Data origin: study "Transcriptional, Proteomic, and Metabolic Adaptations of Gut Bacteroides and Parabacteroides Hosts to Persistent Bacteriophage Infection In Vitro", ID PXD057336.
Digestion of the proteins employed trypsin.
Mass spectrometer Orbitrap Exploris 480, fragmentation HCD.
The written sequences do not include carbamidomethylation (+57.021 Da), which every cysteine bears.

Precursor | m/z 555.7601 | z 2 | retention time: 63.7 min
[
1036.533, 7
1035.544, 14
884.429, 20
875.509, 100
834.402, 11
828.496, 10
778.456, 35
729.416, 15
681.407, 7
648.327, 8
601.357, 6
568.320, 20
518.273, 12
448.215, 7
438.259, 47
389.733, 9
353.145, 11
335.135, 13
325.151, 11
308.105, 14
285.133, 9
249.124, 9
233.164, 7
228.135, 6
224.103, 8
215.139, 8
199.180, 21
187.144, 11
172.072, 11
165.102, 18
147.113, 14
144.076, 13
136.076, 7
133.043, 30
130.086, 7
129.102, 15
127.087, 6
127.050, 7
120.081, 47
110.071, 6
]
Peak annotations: 147.113: y1 +K | 648.327: y6 | 834.402: y7 +W | 129.102: y1-H2O | 130.086: y1-NH3 | 249.124: a2 | 120.081: immonium F
Possible peptides:
* FEWTVDGEK, probability 0.90
Modified residues: none | Elemental formula: C51H71N11O17 | Monoisotopic mass: 1109.5029 Da | Bonds covered: 3 of 8 | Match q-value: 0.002 | Observed mass: 1109.506 Da
Probable co-eluting peptide: NGPTLFCPPIGHVQK/3 at m/z 555.62, with 172.072: b2 | 568.320: y5 | 681.407: y6 | 778.456: y7 | 875.509: y8 | 1035.544: y9